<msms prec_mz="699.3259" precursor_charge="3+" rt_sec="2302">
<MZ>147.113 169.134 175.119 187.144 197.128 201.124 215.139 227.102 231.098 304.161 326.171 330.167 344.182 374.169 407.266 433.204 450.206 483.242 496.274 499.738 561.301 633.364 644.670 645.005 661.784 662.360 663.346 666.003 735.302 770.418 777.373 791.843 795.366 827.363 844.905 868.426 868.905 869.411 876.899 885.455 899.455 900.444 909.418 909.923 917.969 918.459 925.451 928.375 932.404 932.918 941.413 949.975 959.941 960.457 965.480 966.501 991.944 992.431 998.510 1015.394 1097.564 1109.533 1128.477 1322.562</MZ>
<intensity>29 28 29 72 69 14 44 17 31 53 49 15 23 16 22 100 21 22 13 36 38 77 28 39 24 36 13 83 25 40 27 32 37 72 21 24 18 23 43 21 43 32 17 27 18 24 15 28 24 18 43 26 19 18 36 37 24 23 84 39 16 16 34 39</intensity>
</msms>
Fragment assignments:
| m/z | ion |
|---|---|
| 175.119 | y(1) |
| 304.161 | y(2) |
| 433.204 | y(3) |
| 561.301 | y(4) |
| 777.373 | y(6) |
| 928.375 | y(7) |
| 1015.394 | y(8) |
| 1128.477 | y(9) |
| 1322.562 | y(11) |
| 661.784 | y(11)²⁺ |
| 735.302 | y(12)²⁺ |
| 791.843 | y(13)²⁺ |
| 827.363 | y(14)²⁺ |
| 876.899 | y(15)²⁺ |
| 941.413 | y(16)²⁺ |
| 991.944 | y(17)²⁺ |
| 215.139 | b(2) |
| 344.182 | b(3) |
| 795.366 | y(14)-CH4SO²⁺ |
| 909.418 | y(16)-CH4SO²⁺ |
| 932.404 | y(16)-H2O²⁺ |
| 959.941 | y(17)-CH4SO²⁺ |
| 197.128 | b(2)-H2O |
| 326.171 | b(3)-H2O |
| 496.274 | b(5)-H2O |
| 187.144 | a(2) |
| 201.124 | internal LS |
| 231.098 | internal TE |
| 330.167 | internal TEV |
| 909.923 | y(16)-CH4SO²⁺ 13C |
Suggested sequence: ITEVALM[Oxidation]GHLSC[Trioxidation]DTKEER (confidence 0.90)
Chemical formula: C84H142N24O34S2; Monoisotopic mass: 2094.9562 Da; Mass error: -0.1 ppm; Share of listed intensity explained: 52%; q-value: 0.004; Protein: Apolipoprotein B-100 (APOB, P04114); Location: 1101-1118; Residues the ladder does not order: G8-H9, D13-T14

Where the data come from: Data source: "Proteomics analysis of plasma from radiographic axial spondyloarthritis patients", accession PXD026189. Taxon: Homo sapiens. Sample details: material: depleted plasma; time: baseline; treatment: none (pre-treatment); clinical group: axial spondyloarthritis, responder. Enzymatic digestion was performed using trypsin. Instrument = Q Exactive HF.